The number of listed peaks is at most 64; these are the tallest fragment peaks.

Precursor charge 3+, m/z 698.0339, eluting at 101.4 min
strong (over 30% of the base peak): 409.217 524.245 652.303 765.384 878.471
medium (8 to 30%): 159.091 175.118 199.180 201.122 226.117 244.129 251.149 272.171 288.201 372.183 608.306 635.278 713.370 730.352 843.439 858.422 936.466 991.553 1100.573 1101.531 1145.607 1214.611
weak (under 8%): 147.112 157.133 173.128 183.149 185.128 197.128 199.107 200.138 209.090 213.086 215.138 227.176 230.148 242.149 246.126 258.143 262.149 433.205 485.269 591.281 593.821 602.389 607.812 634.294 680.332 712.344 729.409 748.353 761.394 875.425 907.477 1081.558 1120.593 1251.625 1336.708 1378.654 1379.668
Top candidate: N[+0.9840]KQLTKEEELLLQDFSR
Chance of being right: 0.80
Next best: NKQ[+0.9840]LTKEEELLLQDFSR (confidence 0.10)
Protein match: Translocon-associated protein subunit gamma (MEDL_4920, A0A8S3Q549)
Residues: 8-24
Interpreted peaks for the leading candidate: y6 (765.38) | y5 (652.30) | y7 (878.47) | y4 (524.25) | y3 (409.22) | b2-18 (226.12) | y1 (175.12) | b10 (1214.61) | y8 (991.55) | b3 (372.18) | b9 (1101.53) | int(LL-28) (199.18) | b2 (244.13) | y5-17 (635.28) | b7 (843.44) | y9 (1120.59) | int(LT-18) (197.13) | int(QL) (242.15) | y11+i (1379.67) | y11 (1378.65) | b4 (485.27) | int(TK) (230.15) | int(KE) (258.14) | int(LT) (215.14) | b10^2 (607.81) | y2 (262.15) | y6-17 (748.35) | int(LL) (227.18) | y5-18 (634.29)

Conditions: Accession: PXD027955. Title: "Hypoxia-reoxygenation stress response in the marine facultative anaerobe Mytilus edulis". Sample: Mytilus edulis. Conditions of this sample: material: digestive gland mitochondria; extract: phosphoprotein enrichment; treatment: hypoxia-reoxygenation (10 min anoxia, 15 min reoxygenation). The proteins had been digested by trypsin. The mass spectrometer used for acquisition was Q Exactive.